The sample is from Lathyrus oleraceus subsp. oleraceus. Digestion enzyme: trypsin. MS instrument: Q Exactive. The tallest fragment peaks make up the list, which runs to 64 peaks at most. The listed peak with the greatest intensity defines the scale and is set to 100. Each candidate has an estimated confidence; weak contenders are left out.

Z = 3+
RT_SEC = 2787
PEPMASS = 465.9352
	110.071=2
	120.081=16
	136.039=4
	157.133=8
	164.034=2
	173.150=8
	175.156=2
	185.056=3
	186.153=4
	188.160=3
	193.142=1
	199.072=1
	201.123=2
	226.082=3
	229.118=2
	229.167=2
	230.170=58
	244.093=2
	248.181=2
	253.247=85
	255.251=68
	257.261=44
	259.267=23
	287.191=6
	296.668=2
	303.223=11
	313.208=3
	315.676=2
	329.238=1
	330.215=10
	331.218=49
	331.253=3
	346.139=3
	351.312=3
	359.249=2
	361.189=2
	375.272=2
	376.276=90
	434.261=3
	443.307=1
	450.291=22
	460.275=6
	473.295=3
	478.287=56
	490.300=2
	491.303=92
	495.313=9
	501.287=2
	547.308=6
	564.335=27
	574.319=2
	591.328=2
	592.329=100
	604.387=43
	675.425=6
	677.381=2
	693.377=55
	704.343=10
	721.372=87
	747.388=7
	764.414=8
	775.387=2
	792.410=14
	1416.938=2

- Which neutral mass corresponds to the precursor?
  The calculation (m/z − 1.00728) × 3 returns 1394.784 Da.

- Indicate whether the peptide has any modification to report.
  Yes; a TMT 6/10/11-plex tag on the N-terminus and a TMT 6/10/11-plex tag on K8.

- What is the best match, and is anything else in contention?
    [+229.1629]-TFNEALDK[+229.1629] | confident, 99%

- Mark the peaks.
  F immonium (120.081), LD-CO internal (201.123), NE-H2O internal (226.082), LD internal (229.118), whole tag (230.170), NE internal (244.093), a1 (303.223), b1 (331.218), y1-NH3 (359.249), y1 (376.276), a2 (450.291), b2-H2O (460.275), y2-H2O (473.295), b2 (478.287), y2 (491.303), a3 (564.335), b3-H2O (574.319), b3 (592.329), y3 (604.387), y4 (675.425), a4 (693.377), b4-NH3 (704.343), b4 (721.372), a5 (764.414), b5-NH3 (775.387), b5 (792.410)

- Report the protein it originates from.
  Phosphoglycerate kinase (KIW84_010284, A0A9D5BBA5, Pisum sativum), residues 401 to 408.

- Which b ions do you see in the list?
  b1, b2, b3, b4 and b5.